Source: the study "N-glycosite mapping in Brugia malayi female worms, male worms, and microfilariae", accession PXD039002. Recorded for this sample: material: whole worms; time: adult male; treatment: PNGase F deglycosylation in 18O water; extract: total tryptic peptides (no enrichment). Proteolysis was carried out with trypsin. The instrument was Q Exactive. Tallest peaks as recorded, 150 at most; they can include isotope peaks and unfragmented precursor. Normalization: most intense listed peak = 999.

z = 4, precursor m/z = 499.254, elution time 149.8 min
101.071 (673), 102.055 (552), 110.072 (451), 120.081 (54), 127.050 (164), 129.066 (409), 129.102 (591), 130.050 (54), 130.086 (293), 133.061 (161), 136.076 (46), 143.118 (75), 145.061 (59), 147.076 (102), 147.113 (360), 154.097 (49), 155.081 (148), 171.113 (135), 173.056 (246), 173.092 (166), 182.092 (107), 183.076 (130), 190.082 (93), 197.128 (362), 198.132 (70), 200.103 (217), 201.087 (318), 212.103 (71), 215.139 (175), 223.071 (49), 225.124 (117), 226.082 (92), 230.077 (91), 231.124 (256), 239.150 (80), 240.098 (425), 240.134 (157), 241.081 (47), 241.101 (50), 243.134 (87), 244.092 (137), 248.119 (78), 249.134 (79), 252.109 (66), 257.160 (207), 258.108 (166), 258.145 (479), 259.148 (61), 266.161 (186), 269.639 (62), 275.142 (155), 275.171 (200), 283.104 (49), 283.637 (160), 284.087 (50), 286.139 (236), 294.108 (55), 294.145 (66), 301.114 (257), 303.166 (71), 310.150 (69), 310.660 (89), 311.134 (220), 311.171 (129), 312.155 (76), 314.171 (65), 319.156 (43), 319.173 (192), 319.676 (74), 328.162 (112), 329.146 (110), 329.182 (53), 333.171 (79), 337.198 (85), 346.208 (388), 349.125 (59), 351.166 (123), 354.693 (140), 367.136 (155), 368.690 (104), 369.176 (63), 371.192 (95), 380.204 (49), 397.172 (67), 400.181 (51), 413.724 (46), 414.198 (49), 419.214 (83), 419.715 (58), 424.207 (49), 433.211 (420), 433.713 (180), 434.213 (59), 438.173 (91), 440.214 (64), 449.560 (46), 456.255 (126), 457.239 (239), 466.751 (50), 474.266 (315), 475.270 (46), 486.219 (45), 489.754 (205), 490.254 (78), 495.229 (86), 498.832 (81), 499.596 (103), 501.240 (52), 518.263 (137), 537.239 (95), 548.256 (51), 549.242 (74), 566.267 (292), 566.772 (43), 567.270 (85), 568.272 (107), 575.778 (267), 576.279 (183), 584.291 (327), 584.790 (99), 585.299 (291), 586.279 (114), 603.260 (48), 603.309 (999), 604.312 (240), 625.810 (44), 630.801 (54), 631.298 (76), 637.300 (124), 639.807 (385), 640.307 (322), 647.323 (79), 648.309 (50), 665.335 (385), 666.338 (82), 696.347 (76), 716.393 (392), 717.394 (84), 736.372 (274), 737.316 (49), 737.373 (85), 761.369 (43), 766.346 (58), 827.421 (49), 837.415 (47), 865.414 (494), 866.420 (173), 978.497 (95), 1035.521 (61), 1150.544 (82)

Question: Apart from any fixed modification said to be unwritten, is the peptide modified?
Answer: The answer is no.

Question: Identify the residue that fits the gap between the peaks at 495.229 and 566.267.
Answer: The gap amounts to 71.038; the matching residue is alanine (A) at residue mass 71.037.

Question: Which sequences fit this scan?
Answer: KHNDAVAELGDQIEQAQK - 0.99

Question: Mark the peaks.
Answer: 147.113 is y1, 275.171 is y2, 346.208 is y3, 474.266 is y4, 603.309 is y5, 716.393 is y6, 266.161 is b2, 380.204 is b3, 495.229 is b4, 248.119 is b4²⁺, 566.267 is b5, 283.637 is b5²⁺, 665.335 is b6, 333.171 is b6²⁺, 736.372 is b7, 368.690 is b7²⁺, 865.414 is b8, 433.211 is b8²⁺, 978.497 is b9, 489.754 is b9²⁺, 1035.521 is b10, 518.263 is b10²⁺, 1150.544 is b11, 575.778 is b11²⁺, 639.807 is b12²⁺, 696.347 is b13²⁺, 129.102 is y1-H2O, 130.086 is y1-NH3, 257.160 is y2-H2O, 258.145 is y2-NH3, 329.182 is y3-NH3, 456.255 is y4-H2O, 457.239 is y4-NH3, 586.279 is y5-NH3, 827.421 is y7-NH3, 413.724 is y7-H2O²⁺, 249.134 is b2-NH3, 182.092 is b3-NH3²⁺, 548.256 is b5-H2O, 549.242 is b5-NH3, 647.323 is b6-H2O, 648.309 is b6-NH3, 424.207 is b8-H2O²⁺, 630.801 is b12-H2O²⁺, 631.298 is b12-NH3²⁺, 837.415 is a8, 143.118 is int. AV-CO, 145.061 is int. GD-CO, 171.113 is int. AV, 173.056 is int. GD, 173.092 is int. AE-CO, 183.076 is int. AE-H2O, 200.103 is int. QA, 201.087 is int. AE, 215.139 is int. EL-CO, 225.124 is int. EL-H2O, 230.077 is int. ND, 240.098 is int. EQ-H2O, 243.134 is int. EL, 244.092 is int. DQ, 252.109 is int. HN, 258.108 is int. EQ, 286.139 is int. DAV, 301.114 is int. NDA, 311.134 is int. EQA-H2O, 314.171 is int. AEL, 328.162 is int. QAQ, 329.146 is int. EQA, 367.136 is int. HND, 371.192 is int. QIE, 400.181 is int. NDAV, 414.198 is int. LGDQ, 438.173 is int. HNDA, 486.219 is int. DQIE, 101.071 is imm(Q), 102.055 is imm(E), 110.072 is imm(H), 241.101 is int. EQ-H2O 13C, 259.148 is y2-NH3 13C, 433.713 is b8²⁺ 13C, 434.213 is b8²⁺ 13C2, 475.270 is y4 13C, 490.254 is b9²⁺ 13C, 567.270 is b5 13C, 576.279 is b11²⁺ 13C, 604.312 is y5 13C, 640.307 is b12²⁺ 13C, 666.338 is b6 13C, 717.394 is y6 13C, 737.373 is b7 13C, 866.420 is b8 13C

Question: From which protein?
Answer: Myosin heavy chain (Q04009), residues 1202 to 1219; number of other genes with the same peptide: 2.

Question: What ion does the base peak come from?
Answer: The ion at m/z 603.309 is y5, corresponding to the last 5 residues (EQAQK), charge 1+.